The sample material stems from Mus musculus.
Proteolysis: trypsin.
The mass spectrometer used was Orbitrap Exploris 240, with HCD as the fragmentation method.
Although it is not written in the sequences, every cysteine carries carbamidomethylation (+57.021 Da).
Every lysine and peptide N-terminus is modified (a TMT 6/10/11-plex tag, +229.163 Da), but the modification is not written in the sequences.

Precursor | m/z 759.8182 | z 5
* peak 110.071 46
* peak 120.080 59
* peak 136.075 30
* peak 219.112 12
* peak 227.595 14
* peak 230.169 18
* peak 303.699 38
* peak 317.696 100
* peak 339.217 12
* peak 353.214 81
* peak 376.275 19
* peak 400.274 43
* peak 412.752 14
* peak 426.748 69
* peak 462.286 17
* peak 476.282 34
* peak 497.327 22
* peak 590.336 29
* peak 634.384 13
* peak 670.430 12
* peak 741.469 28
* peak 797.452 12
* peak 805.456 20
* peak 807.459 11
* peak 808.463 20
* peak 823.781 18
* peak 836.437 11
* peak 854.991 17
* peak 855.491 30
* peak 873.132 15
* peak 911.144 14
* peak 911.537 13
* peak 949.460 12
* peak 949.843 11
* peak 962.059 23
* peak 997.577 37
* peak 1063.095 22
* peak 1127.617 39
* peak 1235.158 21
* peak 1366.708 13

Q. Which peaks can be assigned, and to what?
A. 376.28: y1, 805.46: y11²⁺, 854.99: y12²⁺, 911.54: y13²⁺, 962.06: y14²⁺, 997.58: y15²⁺, 1063.10: y16²⁺, 1127.62: y17²⁺, 1235.16: y19²⁺, 823.78: y19³⁺, 911.14: y21³⁺, 400.27: b2, 497.33: b3, 634.38: b4, 317.70: b4²⁺, 353.21: b5²⁺, 426.75: b6²⁺, 476.28: b7²⁺, 590.34: b9²⁺, 219.11: AF internal, 110.07: imm H, 120.08: imm F, 230.17: cleaved tag, 855.49: y12²⁺ iso1

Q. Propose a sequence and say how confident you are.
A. GIPHAFVLDFSQEMATIVAEWINNRPPRK
Probability: 99%

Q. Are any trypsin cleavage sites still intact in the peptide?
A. The count is 1, after R28.

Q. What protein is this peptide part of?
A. Lipid droplet-associated hydrolase (Ldah, Q8BVA5), residues 298 to 326.

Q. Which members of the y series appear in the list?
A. y1, y11, y12, y13, y14, y15, y16, y17, y19 and y21.

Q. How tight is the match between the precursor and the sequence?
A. m/z (calc) = 759.8172; error = +1.3 ppm.